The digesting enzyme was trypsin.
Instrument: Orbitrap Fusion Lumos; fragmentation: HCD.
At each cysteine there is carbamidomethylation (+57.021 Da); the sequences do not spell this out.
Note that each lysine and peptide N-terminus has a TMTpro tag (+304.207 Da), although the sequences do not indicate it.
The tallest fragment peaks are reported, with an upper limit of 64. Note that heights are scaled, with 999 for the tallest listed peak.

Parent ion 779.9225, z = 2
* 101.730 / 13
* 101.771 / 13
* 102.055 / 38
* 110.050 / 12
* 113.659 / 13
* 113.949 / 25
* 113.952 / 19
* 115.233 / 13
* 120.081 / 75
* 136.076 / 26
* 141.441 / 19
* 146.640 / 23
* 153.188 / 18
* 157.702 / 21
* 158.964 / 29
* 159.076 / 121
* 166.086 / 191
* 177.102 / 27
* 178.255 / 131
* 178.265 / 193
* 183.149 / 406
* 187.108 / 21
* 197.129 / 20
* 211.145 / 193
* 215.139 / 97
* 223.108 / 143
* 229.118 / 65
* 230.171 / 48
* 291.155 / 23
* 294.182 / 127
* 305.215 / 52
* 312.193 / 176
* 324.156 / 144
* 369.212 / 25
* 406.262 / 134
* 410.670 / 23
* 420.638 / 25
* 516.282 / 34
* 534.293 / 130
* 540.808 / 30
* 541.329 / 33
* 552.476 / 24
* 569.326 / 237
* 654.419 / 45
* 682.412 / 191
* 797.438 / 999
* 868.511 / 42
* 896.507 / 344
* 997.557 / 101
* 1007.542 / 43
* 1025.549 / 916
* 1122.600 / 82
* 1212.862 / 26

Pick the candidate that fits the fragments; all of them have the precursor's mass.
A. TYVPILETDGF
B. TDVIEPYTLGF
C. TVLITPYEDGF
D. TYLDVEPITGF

D
A count of matched b and y ions gives 4 for A, 4 for B, 3 for C and 11 for D.

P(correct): 0.99
Marked peaks: Imm-E 102.055, Imm-F 120.081, Imm-Y 136.076, internal-TG 159.076, y1 166.086, internal-PI-CO 183.149, internal-IT-H2O 197.129, internal-PI 211.145, internal-IT 215.139, y2 223.108, internal-LD 229.118, internal-PIT-H2O 294.182, intact tag 305.215, internal-PIT 312.193, y3 324.156, internal-PITG 369.212, b1 406.262, y5-H2O 516.282, y5 534.293, a2 541.329, b2 569.326, a3 654.419, b3 682.412, b4 797.438, a5 868.511, b5 896.507, a6 997.557, b6-H2O 1007.542, b6 1025.549, b7 1122.600